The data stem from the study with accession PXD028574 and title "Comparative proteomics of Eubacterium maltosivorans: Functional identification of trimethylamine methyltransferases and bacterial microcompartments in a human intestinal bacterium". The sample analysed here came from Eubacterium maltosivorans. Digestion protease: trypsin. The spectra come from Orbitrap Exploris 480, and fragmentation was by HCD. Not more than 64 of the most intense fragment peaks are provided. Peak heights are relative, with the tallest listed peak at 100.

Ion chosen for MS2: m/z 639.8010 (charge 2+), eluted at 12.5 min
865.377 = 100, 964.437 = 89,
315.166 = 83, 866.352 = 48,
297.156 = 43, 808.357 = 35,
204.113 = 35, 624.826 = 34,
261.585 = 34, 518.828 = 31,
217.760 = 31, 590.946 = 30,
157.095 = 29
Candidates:
  NSIVGSGCEVEGK - highly likely
Monoisotopic mass: 1277.5922 Da
Cleavages seen: 3 of 12
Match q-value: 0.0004
Protein: Glucose-1-phosphate adenylyltransferase subunit GlgD (glgD, A0A4P9C804)
Location: 290-302
Assigned peaks:
mz,ion
808.36,y8
865.38,y9
964.44,y10
315.17,b3
297.16,b3-H2O